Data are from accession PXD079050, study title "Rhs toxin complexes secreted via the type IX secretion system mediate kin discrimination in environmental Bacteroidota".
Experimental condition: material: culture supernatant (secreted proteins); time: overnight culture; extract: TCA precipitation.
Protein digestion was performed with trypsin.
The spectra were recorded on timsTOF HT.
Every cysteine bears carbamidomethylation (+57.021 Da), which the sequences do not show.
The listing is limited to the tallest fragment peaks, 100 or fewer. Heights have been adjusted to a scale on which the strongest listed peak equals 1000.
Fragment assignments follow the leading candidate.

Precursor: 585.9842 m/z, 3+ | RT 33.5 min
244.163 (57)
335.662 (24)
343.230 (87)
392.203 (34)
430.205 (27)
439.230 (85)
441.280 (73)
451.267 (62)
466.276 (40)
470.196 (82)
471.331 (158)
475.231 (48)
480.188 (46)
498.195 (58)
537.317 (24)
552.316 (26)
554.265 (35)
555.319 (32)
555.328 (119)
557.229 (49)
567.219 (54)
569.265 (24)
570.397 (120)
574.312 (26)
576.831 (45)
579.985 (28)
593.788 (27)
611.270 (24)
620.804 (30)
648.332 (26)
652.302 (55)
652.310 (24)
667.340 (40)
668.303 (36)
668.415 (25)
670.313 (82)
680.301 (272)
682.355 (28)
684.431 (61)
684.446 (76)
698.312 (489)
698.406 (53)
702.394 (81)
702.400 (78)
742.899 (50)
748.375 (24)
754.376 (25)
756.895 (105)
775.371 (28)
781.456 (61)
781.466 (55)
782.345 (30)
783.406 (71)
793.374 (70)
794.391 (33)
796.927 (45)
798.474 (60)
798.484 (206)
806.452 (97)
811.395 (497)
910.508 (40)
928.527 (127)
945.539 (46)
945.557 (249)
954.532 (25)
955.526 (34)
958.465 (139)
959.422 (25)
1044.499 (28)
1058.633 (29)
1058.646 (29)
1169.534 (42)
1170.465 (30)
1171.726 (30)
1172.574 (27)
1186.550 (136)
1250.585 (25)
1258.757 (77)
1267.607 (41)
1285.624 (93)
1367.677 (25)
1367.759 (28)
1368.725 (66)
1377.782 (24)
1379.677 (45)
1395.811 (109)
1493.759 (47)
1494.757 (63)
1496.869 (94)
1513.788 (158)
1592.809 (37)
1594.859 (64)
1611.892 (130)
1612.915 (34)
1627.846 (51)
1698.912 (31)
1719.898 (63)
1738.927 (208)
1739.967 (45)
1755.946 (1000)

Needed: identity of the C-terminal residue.
K = lysine.

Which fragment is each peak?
[(244.163, "y2 +PK"), (343.230, "y3 +V"), (471.331, "y4 +K"), (570.397, "y5 +V"), (684.446, "y6 +N"), (798.484, "y7 +N"), (945.557, "y8 +F"), (1058.633, "y9 +I"), (1171.726, "y10 +L"), (1258.757, "y11 +S"), (1395.811, "y12 +H"), (698.406, "y12 2+"), (1496.869, "y13 +T"), (1611.892, "y14 +D"), (806.452, "y14 2+"), (1698.912, "y15 +S"), (498.195, "b5"), (698.312, "b7 +SL"), (811.395, "b8 +I"), (958.465, "b9 +F"), (1186.550, "b11 +NN"), (593.788, "b11 2+"), (1285.624, "b12 +V"), (756.895, "b14 2+ +KV"), (781.456, "y7-NH3"), (928.527, "y8-NH3"), (1377.782, "y12-H2O"), (1594.859, "y14-NH3"), (480.188, "b5-H2O"), (567.219, "b6-H2O"), (680.301, "b7-H2O"), (793.374, "b8-H2O"), (1169.534, "b11-NH3"), (1267.607, "b12-H2O"), (1494.757, "b14-H2O"), (748.375, "b14-NH3 2+"), (1592.809, "b15-NH3"), (670.313, "a7"), (783.406, "a8"), (579.985, "prec-H2O 3+"), (1755.946, "prec"), (439.230, "int THSL"), (441.280, "int NVKV"), (451.267, "int HSLI"), (475.231, "int FNNV")]

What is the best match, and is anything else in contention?
GSDTHSLIFNNVKVPK
Chance of being right: 0.99

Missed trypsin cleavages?
1 altogether: after K13.

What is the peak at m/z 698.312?
That's b7 at m/z 698.312, in other words the first 7 residues (GSDTHSL), charge 1+.